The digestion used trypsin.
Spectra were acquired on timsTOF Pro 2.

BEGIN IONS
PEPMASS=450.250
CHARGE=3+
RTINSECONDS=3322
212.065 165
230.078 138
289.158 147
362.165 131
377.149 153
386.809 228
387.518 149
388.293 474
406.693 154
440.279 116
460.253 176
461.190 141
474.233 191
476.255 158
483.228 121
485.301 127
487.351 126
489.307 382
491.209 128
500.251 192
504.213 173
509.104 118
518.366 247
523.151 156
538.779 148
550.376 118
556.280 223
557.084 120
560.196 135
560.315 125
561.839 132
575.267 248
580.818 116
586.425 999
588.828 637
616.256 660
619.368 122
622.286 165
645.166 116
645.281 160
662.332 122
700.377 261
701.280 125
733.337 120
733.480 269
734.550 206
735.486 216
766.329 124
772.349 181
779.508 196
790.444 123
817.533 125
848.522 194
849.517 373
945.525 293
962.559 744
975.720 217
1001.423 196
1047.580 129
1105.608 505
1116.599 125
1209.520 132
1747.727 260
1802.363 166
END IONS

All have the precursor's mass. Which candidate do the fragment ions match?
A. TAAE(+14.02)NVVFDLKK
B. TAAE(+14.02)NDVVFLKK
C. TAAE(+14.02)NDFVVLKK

Answer C: TAAE(+14.02)NDFVVLKK.

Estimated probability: 0.85
Interpreted peaks:
  388.293 y3
  487.351 y4
  586.425 y5
  733.480 y6
  848.522 y7
  962.559 y8
  1105.608 y9
  588.828 y10^2
  616.256 b6
  945.525 y8-NH3
  483.228 b5-H2O